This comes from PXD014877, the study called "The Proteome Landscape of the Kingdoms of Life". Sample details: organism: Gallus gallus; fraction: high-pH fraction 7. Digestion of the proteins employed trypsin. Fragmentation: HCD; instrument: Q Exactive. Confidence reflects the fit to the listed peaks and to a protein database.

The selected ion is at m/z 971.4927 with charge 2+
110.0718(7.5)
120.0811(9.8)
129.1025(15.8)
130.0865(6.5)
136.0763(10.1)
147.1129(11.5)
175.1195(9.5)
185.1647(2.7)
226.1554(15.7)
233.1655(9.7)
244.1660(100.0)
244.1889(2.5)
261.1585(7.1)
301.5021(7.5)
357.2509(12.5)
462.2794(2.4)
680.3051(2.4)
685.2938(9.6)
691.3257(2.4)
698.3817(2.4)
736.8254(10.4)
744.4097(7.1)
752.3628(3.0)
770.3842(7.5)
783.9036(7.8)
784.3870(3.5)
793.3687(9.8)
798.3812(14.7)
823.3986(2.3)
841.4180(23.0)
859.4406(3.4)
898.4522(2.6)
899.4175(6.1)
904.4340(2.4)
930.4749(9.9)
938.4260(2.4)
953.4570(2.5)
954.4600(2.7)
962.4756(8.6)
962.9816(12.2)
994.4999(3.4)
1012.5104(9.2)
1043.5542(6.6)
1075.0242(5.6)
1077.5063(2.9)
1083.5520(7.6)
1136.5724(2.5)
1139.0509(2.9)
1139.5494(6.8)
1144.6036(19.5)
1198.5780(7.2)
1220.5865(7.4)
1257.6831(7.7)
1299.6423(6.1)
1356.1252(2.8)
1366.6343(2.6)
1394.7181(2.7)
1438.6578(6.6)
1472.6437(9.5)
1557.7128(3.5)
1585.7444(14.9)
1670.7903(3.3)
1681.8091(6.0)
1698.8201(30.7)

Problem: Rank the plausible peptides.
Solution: FLDGDHLTLADC(cam)NLLPK (0.99)

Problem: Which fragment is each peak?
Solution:
ion	m/z
y1	147.1129
y2	244.1660
y3	357.2509
y6	744.4097
y7	859.4406
y8	930.4749
y9	1043.5542
y10	1144.6036
y11	1257.6831
y14++	783.9036
y15	1681.8091
y15++	841.4180
b2	261.1585
b6	685.2938
b7	798.3812
b8	899.4175
b9	1012.5104
b10	1083.5520
b11	1198.5780
b13	1472.6437
b13++	736.8254
b14	1585.7444
b14++	793.3687
b15	1698.8201
b16++	898.4522
y1-H2O	129.1025
y1-NH3	130.0865
y2-H2O	226.1554
b9-H2O	994.4999
a2	233.1655
a7	770.3842
prec-H2O++	962.4756
prec-NH3++	962.9816
imm(H)	110.0718
imm(F)	120.0811

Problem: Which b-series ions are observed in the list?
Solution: b2, b6, b7, b8, b9, b10, b11, b13, b14, b15 and b16.